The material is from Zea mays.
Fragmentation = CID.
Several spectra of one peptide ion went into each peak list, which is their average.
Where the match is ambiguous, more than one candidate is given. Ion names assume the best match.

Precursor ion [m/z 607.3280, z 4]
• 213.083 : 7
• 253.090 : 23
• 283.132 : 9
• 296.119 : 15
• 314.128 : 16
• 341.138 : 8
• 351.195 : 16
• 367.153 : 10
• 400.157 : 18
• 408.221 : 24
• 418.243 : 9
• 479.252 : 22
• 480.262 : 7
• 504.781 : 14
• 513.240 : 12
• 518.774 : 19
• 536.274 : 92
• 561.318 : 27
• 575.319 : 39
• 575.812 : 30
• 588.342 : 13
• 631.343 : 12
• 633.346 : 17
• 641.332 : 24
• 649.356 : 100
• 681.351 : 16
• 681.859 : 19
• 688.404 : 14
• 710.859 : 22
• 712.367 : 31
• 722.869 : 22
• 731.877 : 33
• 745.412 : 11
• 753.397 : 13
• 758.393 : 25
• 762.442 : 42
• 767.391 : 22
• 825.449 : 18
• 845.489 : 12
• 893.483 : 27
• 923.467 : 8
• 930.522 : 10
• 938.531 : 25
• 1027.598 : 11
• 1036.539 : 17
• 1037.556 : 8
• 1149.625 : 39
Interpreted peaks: y3 = 351.20; y4 = 408.22; y5 = 479.25; y6 = 536.27; y7 = 649.36; y8 = 762.44; y9 = 893.48; b2 = 253.09; b3 = 400.16; b4 = 513.24; b5 = 641.33; b9 = 923.47; b10 = 1036.54; b10(2+) = 518.77; b11 = 1149.63; b11(2+) = 575.32; b13(2+) = 681.35; b14(2+) = 731.88; b15(2+) = 767.39; y8-NH3 = 745.41; b14-H2O(2+) = 722.87; b15-H2O(2+) = 758.39; int(PD) = 213.08; int(PGGA) = 283.13; int(PDT-H2O) = 296.12; int(PDT) = 314.13; y5+i = 480.26; b11(2+)+i = 575.81; b13(2+)+i = 681.86; b10+i = 1037.56
Putative IDs:
  DHFLKPGGAILPDTAMILGAGFGK, confident
Intensity explained: 74%; Bond coverage: 16 of 23